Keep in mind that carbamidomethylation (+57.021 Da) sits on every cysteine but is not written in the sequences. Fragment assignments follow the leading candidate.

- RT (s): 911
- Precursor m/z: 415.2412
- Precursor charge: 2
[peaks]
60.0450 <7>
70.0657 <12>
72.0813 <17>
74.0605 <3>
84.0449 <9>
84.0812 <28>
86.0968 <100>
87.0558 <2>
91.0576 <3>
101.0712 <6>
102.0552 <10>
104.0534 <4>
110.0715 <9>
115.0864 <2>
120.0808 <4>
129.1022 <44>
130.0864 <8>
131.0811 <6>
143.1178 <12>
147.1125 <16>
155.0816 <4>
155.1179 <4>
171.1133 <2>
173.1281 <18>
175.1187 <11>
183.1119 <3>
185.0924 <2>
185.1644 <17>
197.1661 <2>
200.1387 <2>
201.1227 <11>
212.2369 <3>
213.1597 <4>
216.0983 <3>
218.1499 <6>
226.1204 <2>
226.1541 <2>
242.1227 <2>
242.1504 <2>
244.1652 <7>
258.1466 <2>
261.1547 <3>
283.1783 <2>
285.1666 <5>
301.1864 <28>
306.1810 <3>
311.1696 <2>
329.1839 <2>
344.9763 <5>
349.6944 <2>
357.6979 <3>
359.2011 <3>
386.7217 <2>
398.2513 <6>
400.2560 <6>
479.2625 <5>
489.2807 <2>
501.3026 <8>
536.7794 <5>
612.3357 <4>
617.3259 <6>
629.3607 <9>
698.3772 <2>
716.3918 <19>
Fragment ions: y1 = 147.1125, y2 = 244.1652, y3 = 301.1864, y4 = 400.2560, y5 = 501.3026, y6 = 629.3607, y7 = 716.3918, b2 = 201.1227, b3 = 329.1839, y1-H2O = 129.1022, y1-NH3 = 130.0864, y2-H2O = 226.1541, y3-H2O = 283.1783, y5-H2O^2 = 242.1504, y6-NH3 = 612.3357, y6-H2O^2 = 306.1810, y7-H2O = 698.3772, y7-H2O^2 = 349.6944, b2-H2O = 183.1119, b3-H2O = 311.1696, a2 = 173.1281, int(GP) = 155.0816, int(SQ) = 216.0983, int(TVG) = 258.1466, imm S = 60.0450, imm P = 70.0657, imm V = 72.0813, imm T = 74.0605, imm Q-NH3 = 84.0449, imm K-NH3 = 84.0812, imm L/I = 86.0968, imm Q = 101.0712
Plausible peptides: {"LSQTVGPK": "confident"}
Precursor mass error: -3.2 ppm
Share of listed intensity explained: 71%
Cleavages seen: 7 of 7
Protein: Nascent polypeptide-associated complex subunit alpha, muscle-specific form (Naca, P70670)
Position in protein: 1436-1443
Residues whose order the peaks leave open: none

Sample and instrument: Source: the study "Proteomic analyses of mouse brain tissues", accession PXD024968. Species sampled: Mus musculus. Digestion protease: trypsin. Setup: Q Exactive HF, HCD.